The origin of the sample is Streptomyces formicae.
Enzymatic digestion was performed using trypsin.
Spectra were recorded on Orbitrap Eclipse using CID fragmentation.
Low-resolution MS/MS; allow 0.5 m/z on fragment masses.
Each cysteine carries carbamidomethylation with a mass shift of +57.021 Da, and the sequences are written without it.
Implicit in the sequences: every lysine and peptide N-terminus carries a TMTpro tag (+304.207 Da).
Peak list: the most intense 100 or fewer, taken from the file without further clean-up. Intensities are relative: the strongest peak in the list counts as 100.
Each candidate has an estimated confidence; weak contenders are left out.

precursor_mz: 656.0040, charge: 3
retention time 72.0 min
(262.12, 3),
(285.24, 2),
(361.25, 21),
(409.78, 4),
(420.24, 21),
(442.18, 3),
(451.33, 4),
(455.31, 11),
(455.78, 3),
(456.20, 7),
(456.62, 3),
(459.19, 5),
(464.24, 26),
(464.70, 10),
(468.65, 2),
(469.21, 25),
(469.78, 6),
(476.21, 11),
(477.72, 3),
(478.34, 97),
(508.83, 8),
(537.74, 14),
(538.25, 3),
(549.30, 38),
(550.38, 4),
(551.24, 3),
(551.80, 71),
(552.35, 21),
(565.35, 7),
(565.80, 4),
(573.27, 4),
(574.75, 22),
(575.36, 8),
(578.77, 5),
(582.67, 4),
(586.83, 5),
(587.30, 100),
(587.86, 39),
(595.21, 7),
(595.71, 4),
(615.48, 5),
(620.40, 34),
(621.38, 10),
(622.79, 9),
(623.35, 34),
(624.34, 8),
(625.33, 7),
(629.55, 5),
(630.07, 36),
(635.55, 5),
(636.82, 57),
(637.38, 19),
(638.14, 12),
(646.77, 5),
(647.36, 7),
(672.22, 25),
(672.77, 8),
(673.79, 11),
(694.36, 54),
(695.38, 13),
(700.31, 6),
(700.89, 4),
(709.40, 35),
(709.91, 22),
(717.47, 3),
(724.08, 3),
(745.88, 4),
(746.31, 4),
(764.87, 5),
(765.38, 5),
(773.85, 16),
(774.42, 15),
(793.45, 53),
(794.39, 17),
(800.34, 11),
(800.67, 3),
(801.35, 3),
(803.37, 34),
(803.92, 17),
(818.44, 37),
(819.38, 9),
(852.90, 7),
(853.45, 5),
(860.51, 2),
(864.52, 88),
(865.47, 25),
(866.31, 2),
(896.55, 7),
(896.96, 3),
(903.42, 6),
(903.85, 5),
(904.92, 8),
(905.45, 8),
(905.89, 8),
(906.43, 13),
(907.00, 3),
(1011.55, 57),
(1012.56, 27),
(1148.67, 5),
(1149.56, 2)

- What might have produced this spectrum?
  DEAPTHFAVAFDVSR
Certainty: almost certain, 99%
Not ruled out: none in contention

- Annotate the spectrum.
  587.30,b8++
478.34,b6++
864.52,y8+
551.80,b7++
1011.55,y9+
636.82,b9++
694.36,y6+
793.45,y7+
549.30,b2+
818.44,b5+
709.40,y13++
623.35,y5+
620.40,b3+
803.37,b12++
1012.56,y9+ 13C
865.47,y8+ 13C
574.75,y10++
420.24,b1+
361.25,y3+
794.39,y7+ 13C
773.85,y14++
695.38,y6+ 13C
673.79,y12++
476.21,y4+
800.34,b5-H2O+
621.38,b3+ 13C
819.38,b5+ 13C
672.77,b10++
624.34,y5+ 13C
896.55,b14++
1148.67,y10+
745.88,b11++
550.38,b2+ 13C
717.47,b4+
262.12,y2+
1149.56,y10+ 13C

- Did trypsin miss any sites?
  No missed sites.